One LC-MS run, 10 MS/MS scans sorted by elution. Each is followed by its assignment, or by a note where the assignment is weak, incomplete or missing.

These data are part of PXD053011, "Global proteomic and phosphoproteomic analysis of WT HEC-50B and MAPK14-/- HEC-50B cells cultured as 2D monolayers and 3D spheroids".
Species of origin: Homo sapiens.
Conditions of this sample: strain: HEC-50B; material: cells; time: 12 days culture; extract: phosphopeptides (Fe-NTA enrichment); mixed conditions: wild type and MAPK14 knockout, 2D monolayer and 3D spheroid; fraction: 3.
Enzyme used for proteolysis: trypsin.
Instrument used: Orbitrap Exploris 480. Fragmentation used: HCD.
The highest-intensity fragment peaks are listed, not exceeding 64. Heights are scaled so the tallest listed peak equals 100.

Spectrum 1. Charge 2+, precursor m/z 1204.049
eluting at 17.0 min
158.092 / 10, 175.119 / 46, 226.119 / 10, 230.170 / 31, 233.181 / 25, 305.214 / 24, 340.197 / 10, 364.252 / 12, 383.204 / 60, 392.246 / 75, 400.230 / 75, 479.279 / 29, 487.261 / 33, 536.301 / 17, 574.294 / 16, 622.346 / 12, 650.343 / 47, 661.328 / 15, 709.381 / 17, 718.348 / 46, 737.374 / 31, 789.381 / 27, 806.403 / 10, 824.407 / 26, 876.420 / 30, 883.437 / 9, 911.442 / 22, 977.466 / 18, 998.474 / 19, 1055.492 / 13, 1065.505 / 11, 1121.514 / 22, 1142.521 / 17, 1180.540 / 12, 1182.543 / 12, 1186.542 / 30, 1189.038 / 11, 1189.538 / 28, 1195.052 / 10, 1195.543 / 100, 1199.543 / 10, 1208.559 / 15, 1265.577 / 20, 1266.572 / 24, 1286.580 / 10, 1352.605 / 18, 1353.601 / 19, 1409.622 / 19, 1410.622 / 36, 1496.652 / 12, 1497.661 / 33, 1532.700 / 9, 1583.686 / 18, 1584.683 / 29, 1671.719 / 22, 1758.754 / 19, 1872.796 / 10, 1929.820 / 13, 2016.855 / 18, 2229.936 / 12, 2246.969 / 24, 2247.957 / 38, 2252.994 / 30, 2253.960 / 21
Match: (+304.21)-SSGNSSSSGSGSGSTSAGSSSPGAR [99%]
From protein: Aspartyl/asparaginyl beta-hydroxylase (ASPH, Q12797)
Position in protein: 9-33
Fragment matches: precursor-NH3(2+) at 1195.543, y4 at 400.230, b1 at 392.246, y4-NH3 at 383.204, b4 at 650.343, y8 at 718.348, y1 at 175.119, y5 at 487.261, b5 at 737.374, y10 at 876.420, y19 isotope at 1584.683, b2 at 479.279, y9 at 789.381, b6 at 824.407, intact tag at 305.214, y15 isotope at 1266.572, y13 at 1121.514, b7 at 911.442, y15 at 1265.577, y16 isotope at 1353.601, b8 at 998.474, y17 at 1409.622, y11 at 977.466, y19 at 1583.686, y16 at 1352.605, a5 at 709.381, b3 at 536.301, b10 at 1142.521, y6 at 574.294, y7 at 661.328, y14 at 1208.559, b9 at 1055.492, y18 at 1496.652, a4 at 622.346, a1 at 364.252, b6-H2O at 806.403, b11 at 1199.543, b12 at 1286.580, internal PGA at 226.119, precursor-H2O(2+) at 1195.052, y1-NH3 at 158.092

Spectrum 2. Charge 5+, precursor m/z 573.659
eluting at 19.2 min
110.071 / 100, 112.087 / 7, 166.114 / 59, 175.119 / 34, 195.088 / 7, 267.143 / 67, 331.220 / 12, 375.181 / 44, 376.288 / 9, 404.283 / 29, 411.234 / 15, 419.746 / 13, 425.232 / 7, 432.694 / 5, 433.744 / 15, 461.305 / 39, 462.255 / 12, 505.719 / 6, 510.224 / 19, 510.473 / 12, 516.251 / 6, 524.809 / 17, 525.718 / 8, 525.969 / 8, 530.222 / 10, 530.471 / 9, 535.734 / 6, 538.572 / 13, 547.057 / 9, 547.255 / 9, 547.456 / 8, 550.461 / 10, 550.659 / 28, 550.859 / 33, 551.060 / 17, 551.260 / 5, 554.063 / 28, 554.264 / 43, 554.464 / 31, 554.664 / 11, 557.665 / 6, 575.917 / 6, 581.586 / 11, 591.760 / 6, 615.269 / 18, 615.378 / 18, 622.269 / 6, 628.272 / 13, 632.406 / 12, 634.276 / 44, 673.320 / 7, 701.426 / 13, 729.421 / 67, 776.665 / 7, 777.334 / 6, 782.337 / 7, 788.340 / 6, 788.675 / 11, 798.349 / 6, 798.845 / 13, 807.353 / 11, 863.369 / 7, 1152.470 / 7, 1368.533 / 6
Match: (+304.21)-VGPGNHGTEGSGGERHS(+79.97)DTDSDRR [85%]; else (+304.21)-VGPGNHGTEGS(+79.97)GGERHSDTDSDRR [15%]
The fragments leave the site open.
From protein: Translocation protein SEC62 (SEC62, Q99442)
Position in protein: 325-348
Fragment matches (top candidate): imm H at 110.071, b5 at 729.421, y4(2+) at 267.143, y2(2+) at 166.114, y6(2+) at 375.181, precursor-H3PO4(5+) isotope at 554.264, b2 at 461.305, y1 at 175.119, precursor-H3PO4(5+) 2nd isotope at 554.464, b1 at 404.283, precursor-H3PO4(5+) at 554.063, b4 at 615.378, b6(2+) at 433.744, a5 at 701.426, y2 at 331.220, b7(2+) at 462.255, y15-H3PO4(2+) at 807.353, precursor-H3PO4(5+) 3rd isotope at 554.664, a1 at 376.288, internal HG at 195.088, imm R-NH3 at 112.087, b6-NH3(2+) at 425.232, y9-H3PO4(2+) at 535.734, y4-NH3 at 516.251, y7(2+) at 432.694

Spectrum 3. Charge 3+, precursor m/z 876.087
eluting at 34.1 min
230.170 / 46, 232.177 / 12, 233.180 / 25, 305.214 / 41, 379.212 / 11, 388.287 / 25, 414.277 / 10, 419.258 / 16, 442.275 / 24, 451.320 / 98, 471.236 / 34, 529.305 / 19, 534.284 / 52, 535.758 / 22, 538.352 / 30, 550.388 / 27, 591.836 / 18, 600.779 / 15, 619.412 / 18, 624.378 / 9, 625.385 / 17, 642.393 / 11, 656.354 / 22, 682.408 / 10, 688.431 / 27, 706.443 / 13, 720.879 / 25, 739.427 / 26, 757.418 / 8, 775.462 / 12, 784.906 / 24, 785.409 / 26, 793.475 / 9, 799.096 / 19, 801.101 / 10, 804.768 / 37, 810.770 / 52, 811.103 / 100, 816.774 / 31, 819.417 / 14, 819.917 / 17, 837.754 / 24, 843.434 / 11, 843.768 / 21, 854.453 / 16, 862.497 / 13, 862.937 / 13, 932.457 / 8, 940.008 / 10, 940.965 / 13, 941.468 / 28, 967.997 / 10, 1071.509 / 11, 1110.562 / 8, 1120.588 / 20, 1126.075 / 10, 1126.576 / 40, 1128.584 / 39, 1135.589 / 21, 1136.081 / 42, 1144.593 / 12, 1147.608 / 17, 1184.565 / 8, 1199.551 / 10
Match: (+304.21)-NDK(+304.21)SEEEQS(+79.97)SSS(+79.97)VK(+304.21) [90%]; else (+304.21)-NDK(+304.21)SEEEQS(+79.97)SS(+79.97)SVK(+304.21) [10%]
The fragments leave the site open.
From protein: Heterogeneous nuclear ribonucleoproteins C1/C2 (HNRNPC, P07910)
Position in protein: 230-243
Fragment matches (top candidate): y1 at 451.320, b2 at 534.284, intact tag at 305.214, y2 at 550.388, b8(2+) isotope at 785.409, b7(2+) at 720.879, b8(2+) at 784.906, b6(2+) at 656.354, precursor-H3PO4(3+) isotope at 843.768, b5(2+) at 591.836, y3-H3PO4 at 619.412, b9-H3PO4(2+) isotope at 819.917, b1 at 419.258, b9-H3PO4(2+) at 819.417, y4-H3PO4 at 706.443, b10-H3PO4(2+) at 862.937, precursor-H3PO4(3+) at 843.434, y5-H3PO4 at 793.475

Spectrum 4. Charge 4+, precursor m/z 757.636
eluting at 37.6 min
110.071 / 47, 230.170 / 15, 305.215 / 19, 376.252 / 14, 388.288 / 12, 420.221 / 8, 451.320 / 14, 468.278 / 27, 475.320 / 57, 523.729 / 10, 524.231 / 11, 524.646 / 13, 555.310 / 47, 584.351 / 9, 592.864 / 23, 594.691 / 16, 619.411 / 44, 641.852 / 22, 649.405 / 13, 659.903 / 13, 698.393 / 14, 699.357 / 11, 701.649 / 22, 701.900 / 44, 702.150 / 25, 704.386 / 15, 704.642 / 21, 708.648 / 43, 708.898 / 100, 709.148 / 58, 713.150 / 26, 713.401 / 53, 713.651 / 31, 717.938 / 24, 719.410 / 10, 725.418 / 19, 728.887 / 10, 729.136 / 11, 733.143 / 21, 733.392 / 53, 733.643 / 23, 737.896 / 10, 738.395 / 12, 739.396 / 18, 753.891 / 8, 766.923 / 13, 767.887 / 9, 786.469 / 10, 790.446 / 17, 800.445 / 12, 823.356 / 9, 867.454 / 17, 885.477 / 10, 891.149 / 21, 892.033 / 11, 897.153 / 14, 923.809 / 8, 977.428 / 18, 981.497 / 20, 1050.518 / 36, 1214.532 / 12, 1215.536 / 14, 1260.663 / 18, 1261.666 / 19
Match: (+304.21)-YSPSQNS(+79.97)PIHHIPSRRS(+79.97)PAK(+304.21) [80%]; else (+304.21)-YSPSQNS(+79.97)PIHHIPS(+79.97)RRSPAK(+304.21) [15%]
The fragments leave the site open.
From protein: Bcl-2-associated transcription factor 1 (BCLAF1, Q9NYF8)
Position in protein: 284-303
Fragment matches (top candidate): precursor-H3PO4(4+) isotope at 733.392, imm H at 110.071, b2 at 555.310, y3 at 619.411, b7-H3PO4 at 1050.518, b1 at 468.278, y10-H3PO4(2+) at 717.938, y8-H3PO4(2+) at 592.864, precursor-H3PO4(4+) 2nd isotope at 733.643, y8(2+) at 641.852, precursor-H3PO4(4+) at 733.143, b6 at 981.497, intact tag at 305.215, b9-H3PO4 isotope at 1261.666, b9-H3PO4 at 1260.663, b4 at 739.396, b5 at 867.454, y9(2+) at 698.393, y1 at 451.320, y10(2+) at 766.923, y9-H3PO4(2+) at 649.405, b10-H3PO4(2+) at 699.357, y11-H3PO4(2+) at 786.469, b11-H3PO4(2+) at 767.887

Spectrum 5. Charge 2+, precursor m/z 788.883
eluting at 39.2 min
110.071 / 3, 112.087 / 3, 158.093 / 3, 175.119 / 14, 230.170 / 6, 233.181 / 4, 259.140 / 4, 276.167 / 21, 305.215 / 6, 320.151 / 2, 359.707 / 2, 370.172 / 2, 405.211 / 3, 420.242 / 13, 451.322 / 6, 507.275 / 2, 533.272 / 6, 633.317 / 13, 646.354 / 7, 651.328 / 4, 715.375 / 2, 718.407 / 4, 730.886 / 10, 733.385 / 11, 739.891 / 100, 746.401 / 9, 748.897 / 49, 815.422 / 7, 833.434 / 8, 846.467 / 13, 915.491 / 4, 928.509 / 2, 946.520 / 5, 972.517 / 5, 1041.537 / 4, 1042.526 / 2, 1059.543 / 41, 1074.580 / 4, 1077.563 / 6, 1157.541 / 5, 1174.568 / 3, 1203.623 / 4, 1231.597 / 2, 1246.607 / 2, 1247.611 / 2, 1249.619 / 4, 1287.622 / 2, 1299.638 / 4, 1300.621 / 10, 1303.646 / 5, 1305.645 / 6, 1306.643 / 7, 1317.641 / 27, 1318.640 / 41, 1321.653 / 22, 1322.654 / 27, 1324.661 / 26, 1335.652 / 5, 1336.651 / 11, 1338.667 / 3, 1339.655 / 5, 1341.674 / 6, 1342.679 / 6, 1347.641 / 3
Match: (+304.21)-DSGS(+79.97)ISLQETR [95%]
From protein: STE20-like serine/threonine-protein kinase (SLK, Q9H2G2)
Position in protein: 776-786
Fragment matches: precursor-H3PO4(2+) at 739.891, y10-H3PO4 at 1059.543, y2 at 276.167, y1 at 175.119, b4-H3PO4 at 633.317, y7 at 846.467, b1 at 420.242, y6 at 733.385, b5-H3PO4 at 746.401, b6-H3PO4 at 833.434, y5 at 646.354, y4 at 533.272, intact tag at 305.215, y9-H3PO4 at 972.517, b7-H3PO4 at 946.520, b9-H3PO4 at 1203.623, y2-NH3 at 259.140, y8-H3PO4 at 915.491, b8-H3PO4 at 1074.580, y1-NH3 at 158.093, imm R-NH3 at 112.087, y3 at 405.211, b2 at 507.275, y6-H2O at 715.375

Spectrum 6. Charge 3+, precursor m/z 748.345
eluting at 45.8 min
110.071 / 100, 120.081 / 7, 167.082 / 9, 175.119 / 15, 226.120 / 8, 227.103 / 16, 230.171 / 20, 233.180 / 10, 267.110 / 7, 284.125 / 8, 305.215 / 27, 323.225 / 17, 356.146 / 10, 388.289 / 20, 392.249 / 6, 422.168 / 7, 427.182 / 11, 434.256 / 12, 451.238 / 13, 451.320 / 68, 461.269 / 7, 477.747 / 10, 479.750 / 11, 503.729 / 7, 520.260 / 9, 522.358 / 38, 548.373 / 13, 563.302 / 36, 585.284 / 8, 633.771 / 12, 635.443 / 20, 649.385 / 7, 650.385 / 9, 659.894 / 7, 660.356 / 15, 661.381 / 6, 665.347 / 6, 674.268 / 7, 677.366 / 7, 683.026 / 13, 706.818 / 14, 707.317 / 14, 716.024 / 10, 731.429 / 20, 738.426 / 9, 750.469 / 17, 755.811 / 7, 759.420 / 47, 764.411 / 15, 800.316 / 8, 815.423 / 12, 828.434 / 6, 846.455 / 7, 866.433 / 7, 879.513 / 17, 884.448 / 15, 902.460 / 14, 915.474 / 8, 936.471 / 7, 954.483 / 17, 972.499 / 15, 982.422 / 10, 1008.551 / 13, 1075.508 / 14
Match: (+304.21)-SS(+79.97)DGS(+79.97)LSHEEDLAK(+304.21) [70%]; else (+304.21)-SS(+79.97)DGSLS(+79.97)HEEDLAK(+304.21) [25%]
The fragments leave the site open.
From protein: Liprin-alpha-1 (PPFIA1, Q13136)
Position in protein: 238-251
Fragment matches (top candidate): imm H at 110.071, y1 at 451.320, y2 at 522.358, intact tag at 305.215, y3 at 635.443, y5 at 879.513, y4 at 750.469, y6 at 1008.551, b9-H3PO4(2+) at 633.771, b5-H3PO4 at 800.316, b2-H3PO4 at 461.269, b3 at 674.268, b11-H3PO4(2+) at 755.811, b1 at 392.249

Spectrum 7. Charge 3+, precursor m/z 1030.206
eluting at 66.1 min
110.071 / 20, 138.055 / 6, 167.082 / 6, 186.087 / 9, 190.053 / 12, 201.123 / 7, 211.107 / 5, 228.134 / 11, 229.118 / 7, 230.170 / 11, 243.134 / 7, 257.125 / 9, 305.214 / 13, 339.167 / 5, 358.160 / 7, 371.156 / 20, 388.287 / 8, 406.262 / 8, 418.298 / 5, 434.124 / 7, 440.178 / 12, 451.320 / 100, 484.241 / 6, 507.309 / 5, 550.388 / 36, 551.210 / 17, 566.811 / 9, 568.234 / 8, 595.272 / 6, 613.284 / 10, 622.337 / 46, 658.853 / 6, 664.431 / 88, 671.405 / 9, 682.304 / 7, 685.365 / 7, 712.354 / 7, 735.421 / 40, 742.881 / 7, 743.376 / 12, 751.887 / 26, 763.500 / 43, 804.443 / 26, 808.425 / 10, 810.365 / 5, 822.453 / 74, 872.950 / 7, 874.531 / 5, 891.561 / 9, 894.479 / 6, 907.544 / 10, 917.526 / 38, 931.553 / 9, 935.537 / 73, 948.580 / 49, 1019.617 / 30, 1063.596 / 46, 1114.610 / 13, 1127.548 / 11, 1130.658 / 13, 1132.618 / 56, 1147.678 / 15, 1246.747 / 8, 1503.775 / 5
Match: (+304.21)-TTDLSIQS(+79.97)PSADLEVQAGQVNVK(+304.21) [98%]
From protein: Protein AHNAK2 (AHNAK2, Q8IVF2)
Position in protein: 1703-1725
Fragment matches: y1 at 451.320, y3 at 664.431, b5 at 822.453, b6 at 935.537, b8-H3PO4 at 1132.618, y6 at 948.580, b7 at 1063.596, b3 at 622.337, y4 at 763.500, b4 at 735.421, b6-H2O at 917.526, y2 at 550.388, y7 at 1019.617, b5-H2O at 804.443, internal PSAD at 371.156, y8 at 1147.678, intact tag at 305.214, y8-NH3 at 1130.658, internal VQ at 228.134, internal PSADLE at 613.284, a6 at 907.544, y5 at 891.561, internal QAG at 257.125, internal GQ at 186.087, y6-NH3 at 931.553, b1 at 406.262, y9 at 1246.747, internal LS at 201.123, internal DLE at 358.160, internal LE at 243.134, internal DL at 229.118, internal PSADL at 484.241, b2 at 507.309, y5-NH3 at 874.531

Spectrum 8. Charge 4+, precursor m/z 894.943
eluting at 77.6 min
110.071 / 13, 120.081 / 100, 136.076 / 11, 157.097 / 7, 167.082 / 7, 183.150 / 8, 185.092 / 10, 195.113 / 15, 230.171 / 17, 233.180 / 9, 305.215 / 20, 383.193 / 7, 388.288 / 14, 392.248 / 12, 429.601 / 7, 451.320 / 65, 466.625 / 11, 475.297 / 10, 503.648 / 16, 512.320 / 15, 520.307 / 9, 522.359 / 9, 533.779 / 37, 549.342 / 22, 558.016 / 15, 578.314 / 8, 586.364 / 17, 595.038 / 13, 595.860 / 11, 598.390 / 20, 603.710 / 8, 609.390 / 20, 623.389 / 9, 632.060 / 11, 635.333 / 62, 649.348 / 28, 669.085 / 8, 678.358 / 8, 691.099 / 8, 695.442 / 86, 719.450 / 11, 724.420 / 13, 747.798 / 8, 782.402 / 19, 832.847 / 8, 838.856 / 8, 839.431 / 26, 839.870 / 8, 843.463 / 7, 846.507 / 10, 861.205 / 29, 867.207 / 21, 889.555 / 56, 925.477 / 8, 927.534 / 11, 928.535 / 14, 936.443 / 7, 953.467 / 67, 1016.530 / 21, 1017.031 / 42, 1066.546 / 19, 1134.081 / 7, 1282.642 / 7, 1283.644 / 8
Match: (+304.21)-SQDFGNLFSFPSYSQK(+304.21)S(+79.97)EDDSAK(+304.21) [30%]; else (+304.21)-SQDFGNLFSFPS(+79.97)YSQK(+304.21)SEDDSAK(+304.21) [30%]; else (+304.21)-SQDFGNLFSFPSYS(+79.97)QK(+304.21)SEDDSAK(+304.21) [25%]; else (+304.21)-SQDFGNLFS(+79.97)FPSYSQK(+304.21)SEDDSAK(+304.21) [5%]
The fragments leave the site open.
From protein: DNA topoisomerase 2-beta (TOP2B, Q02880)
Position in protein: 1441-1463
Fragment matches (top candidate): imm F at 120.081, b6 at 953.467, y1 at 451.320, b3 at 635.333, y13-H3PO4(2+) isotope at 1017.031, b5 at 839.431, y13-H3PO4(2+) at 1016.530, y3 at 609.390, intact tag at 305.215, b7 at 1066.546, b4 at 782.402, y4 at 724.420, b1 at 392.248, imm Y at 136.076, y2 at 522.359, b2 at 520.307, b9-H2O isotope at 1283.644, a6 at 925.477, b9-H2O at 1282.642, b6-NH3 at 936.443

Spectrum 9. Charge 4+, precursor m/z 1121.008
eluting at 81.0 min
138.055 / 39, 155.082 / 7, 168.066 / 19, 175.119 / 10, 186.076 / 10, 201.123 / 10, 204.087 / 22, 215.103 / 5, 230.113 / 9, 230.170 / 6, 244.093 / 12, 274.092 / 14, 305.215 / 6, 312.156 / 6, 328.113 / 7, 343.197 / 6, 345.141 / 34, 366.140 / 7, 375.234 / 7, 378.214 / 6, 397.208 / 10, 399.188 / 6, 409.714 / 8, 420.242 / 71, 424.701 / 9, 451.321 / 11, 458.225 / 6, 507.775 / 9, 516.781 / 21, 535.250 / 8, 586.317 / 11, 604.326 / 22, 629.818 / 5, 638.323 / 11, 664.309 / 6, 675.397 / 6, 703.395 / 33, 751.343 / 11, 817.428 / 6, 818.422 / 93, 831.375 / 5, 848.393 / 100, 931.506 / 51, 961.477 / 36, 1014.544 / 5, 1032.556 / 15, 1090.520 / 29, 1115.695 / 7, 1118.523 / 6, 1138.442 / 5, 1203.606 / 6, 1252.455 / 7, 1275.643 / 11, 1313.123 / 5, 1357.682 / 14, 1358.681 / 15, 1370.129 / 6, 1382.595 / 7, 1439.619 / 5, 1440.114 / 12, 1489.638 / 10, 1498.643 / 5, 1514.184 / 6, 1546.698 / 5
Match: (+304.21)-DPSVDITQDLVDESEEERFDDMSS(+79.97)PGLELPSC(+57.02)ELSR [80%]; else (+304.21)-DPSVDITQDLVDESEEERFDDMS(+79.97)SPGLELPSC(+57.02)ELSR [15%]
The fragments leave the site open.
From protein: Serine/threonine-protein phosphatase 4 regulatory subunit 3A (PPP4R3A, Q6IN85)
Position in protein: 104-139
Fragment matches (top candidate): y7 at 848.393, b5 at 818.422, b1 at 420.242, b6 at 931.506, y8 at 961.477, internal TQD at 345.141, b4 at 703.395, y9 at 1090.520, b3 at 604.326, y12 isotope at 1358.681, b7 at 1032.556, y12 at 1357.682, internal QD at 244.093, b9 at 1275.643, b3-H2O at 586.317, y6 at 751.343, y1 at 175.119, internal LS at 201.123, internal PGLE at 397.208, y7(2+) at 424.701, internal TQ at 230.113, y3 at 375.234, internal PG at 155.082, a4 at 675.397, internal PSVD at 399.188, internal ITQ at 343.197, b21(2+) at 1370.129, internal DITQ at 458.225, y10 at 1203.606, intact tag at 305.215, y5 at 664.309, internal VD at 215.103, b7-H2O at 1014.544, y7-NH3 at 831.375

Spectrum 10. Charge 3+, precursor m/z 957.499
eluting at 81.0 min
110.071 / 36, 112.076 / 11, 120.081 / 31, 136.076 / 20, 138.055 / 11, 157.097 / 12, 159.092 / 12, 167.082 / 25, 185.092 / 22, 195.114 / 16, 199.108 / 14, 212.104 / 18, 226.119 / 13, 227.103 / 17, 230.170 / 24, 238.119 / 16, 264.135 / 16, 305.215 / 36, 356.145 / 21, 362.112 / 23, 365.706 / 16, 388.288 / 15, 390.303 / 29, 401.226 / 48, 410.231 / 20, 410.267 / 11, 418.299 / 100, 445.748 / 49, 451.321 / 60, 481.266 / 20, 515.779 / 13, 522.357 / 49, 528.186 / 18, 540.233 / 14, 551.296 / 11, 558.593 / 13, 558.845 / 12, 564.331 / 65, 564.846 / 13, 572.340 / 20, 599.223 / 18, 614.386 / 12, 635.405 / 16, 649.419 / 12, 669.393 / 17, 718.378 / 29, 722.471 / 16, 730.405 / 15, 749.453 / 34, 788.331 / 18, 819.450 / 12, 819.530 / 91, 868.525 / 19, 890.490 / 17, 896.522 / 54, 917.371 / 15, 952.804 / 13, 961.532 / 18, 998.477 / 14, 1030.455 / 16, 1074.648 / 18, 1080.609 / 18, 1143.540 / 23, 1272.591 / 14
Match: (+304.21)-IPSFFPSPEEPPS(+79.97)PSAPSIAK(+304.21) [98%]
From protein: A-kinase anchor protein 13 (AKAP13, Q12802)
Position in protein: 2697-2717
Fragment matches: b1 at 418.299, y5 at 819.530, y1 at 451.321, b5 at 896.522, y2 at 522.357, intact tag at 305.215, b4 at 749.453, imm F at 120.081, a1 at 390.303, y11(2+) at 718.378, internal PPS(+79.97) at 362.112, internal PEE at 356.145, y9-H3PO4(2+) at 572.340, a5 at 868.525, b7 at 1080.609, y8 at 1074.648, y11-H3PO4(2+) at 669.393, y4 at 722.471, internal PSPEE at 540.233, y5(2+) at 410.267